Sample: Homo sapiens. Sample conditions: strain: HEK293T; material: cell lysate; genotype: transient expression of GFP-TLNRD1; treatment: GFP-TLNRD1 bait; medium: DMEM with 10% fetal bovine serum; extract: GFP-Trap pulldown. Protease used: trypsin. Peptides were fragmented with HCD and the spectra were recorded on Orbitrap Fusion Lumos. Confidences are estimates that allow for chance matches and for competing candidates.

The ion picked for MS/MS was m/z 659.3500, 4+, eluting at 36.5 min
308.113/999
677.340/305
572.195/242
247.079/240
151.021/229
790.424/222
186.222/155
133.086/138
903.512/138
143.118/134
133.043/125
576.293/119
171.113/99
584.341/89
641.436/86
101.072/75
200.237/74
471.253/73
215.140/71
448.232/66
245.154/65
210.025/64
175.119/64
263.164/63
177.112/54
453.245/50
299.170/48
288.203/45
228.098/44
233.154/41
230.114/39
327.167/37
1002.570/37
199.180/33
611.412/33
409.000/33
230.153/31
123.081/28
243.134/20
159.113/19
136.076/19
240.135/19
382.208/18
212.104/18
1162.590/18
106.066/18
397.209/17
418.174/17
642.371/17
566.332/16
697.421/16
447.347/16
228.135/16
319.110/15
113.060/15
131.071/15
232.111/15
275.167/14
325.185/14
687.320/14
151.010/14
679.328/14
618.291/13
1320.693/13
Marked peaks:
y1 175.119
y2 288.203
y3 448.232
y4 576.293
y5 677.340
y6 790.424
y7 903.512
y8 1002.570
y9 1162.590
y11 1320.693
b2 171.113
b3 299.170
b5 471.253
b6 584.341
b7 697.421
b4-H2O 382.208
b5-H2O 453.245
b6-H2O 566.332
a2 143.118
int. LGG 228.135
int. SAC[Carbamidomethyl] 319.110
int. VSAC[Carbamidomethyl] 418.174
Imm-Q 101.072
Imm-C(cam) 133.043
Putative peptide: AVQTAILGGAM[Oxidation]SVVSAC[Carbamidomethyl]VLLTQC[Carbamidomethyl]LR (99%)
Mods: oxidation on M11, carbamidomethylation on C17 and carbamidomethylation on C23
Formula: C111H196N32O35S3
Precursor error: +0.2 ppm
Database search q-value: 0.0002
Source protein: Talin rod domain-containing protein 1 (TLNRD1, Q9H1K6)
Observed mass: 2633.371 Da
Residues the ladder does not order: A1-V2, T4-A5, G8-V14, S15-A16